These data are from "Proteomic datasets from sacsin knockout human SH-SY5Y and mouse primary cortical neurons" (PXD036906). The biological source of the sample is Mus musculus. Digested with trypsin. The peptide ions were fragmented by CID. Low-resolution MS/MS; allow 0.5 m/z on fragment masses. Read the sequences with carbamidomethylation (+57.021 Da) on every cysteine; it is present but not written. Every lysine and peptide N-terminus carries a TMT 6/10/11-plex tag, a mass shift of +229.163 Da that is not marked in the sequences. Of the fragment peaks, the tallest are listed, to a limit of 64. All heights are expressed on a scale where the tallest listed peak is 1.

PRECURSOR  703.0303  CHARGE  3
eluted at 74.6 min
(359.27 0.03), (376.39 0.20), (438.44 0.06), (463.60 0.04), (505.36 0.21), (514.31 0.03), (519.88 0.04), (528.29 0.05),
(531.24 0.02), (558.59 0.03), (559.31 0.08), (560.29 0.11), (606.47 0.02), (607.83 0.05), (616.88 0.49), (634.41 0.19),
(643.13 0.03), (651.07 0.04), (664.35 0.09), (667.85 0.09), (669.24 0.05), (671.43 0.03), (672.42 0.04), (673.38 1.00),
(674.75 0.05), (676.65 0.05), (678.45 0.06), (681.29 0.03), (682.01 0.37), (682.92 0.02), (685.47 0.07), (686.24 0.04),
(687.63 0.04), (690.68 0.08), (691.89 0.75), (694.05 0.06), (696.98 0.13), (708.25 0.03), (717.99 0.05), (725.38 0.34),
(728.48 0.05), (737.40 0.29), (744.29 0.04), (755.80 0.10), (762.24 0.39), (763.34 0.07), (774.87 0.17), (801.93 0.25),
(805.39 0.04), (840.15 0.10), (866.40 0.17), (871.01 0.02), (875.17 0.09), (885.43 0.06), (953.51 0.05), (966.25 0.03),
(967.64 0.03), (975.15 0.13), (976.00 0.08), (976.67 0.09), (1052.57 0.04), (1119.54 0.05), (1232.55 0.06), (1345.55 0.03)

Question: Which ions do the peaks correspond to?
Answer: 376.39 [y1]; 505.36 [y2]; 634.41 [y3]; 875.17 [y6]; 1119.54 [b10]; 560.29 [b10^2]; 1232.55 [b11]; 616.88 [b11^2]; 737.40 [b14^2]; 801.93 [b15^2]; 866.40 [b16^2]; 359.27 [y1-NH3]; 664.35 [b12-H2O^2 or y11-H2O^2]; 673.38 [y11^2 or b12^2]; 762.24 [y5 or b6]; 696.98 [prec-H2O^3]

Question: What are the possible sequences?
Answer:
1. GSGMAEQDGGLIGAEEK (confident, 99%)

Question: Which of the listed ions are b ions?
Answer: b10, b11, b14, b15 and b16.

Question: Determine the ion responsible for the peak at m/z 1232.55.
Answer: m/z 1232.55 represents b11, namely the first 11 residues (GSGMAEQDGGL), charge 1+.

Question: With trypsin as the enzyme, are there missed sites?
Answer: None.